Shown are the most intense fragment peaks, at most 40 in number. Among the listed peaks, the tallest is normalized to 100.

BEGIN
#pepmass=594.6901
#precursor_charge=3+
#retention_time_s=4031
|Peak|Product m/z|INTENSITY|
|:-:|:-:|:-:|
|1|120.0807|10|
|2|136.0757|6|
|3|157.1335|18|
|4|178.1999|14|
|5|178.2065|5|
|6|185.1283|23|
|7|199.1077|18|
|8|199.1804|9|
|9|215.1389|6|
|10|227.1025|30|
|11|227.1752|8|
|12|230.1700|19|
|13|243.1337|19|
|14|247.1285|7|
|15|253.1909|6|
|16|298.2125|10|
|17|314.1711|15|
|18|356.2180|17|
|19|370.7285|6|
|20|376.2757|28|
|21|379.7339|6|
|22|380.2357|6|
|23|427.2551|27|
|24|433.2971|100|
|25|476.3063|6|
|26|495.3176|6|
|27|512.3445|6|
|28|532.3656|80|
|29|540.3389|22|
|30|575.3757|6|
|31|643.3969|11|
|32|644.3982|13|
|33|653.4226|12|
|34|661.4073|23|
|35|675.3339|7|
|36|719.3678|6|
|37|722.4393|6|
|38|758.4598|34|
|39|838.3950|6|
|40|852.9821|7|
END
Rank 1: IALELLIGSNPEVGK(tmt)
Match confidence: 99%
Calculated mass: 1781.0501 Da | Explained intensity: 82% | Cleavages seen: 10 of 14
Assignments:
376.2757 → y1
433.2971 → y2
532.3656 → y3
661.4073 → y4
758.4598 → y5
379.7339 → y5²⁺
185.1283 → b2
298.2125 → b3
427.2551 → b4
540.3389 → b5
653.4226 → b6
643.3969 → y4-H2O
370.7285 → y5-H2O²⁺
157.1335 → a2
512.3445 → a5
199.1077 → int(PE-CO)
199.1804 → int(LL-CO)
215.1389 → int(LE-CO)
227.1025 → int(PE)
227.1752 → int(LL)
243.1337 → int(LE)
314.1711 → int(ALE)
356.2180 → int(LEL)
230.1700 → intact tag

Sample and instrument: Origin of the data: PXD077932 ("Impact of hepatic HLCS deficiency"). The sample was prepared from Mus musculus. Sample details: run type: fraction series; material: liver; genotype: Hlcs floxed; time: 24 h fasted; tmt mix: eGFP-injected control and iCre-injected Hlcs liver knockout; fraction: 7. Protease used: trypsin. Mass spectrometer Orbitrap Fusion Lumos, fragmentation HCD.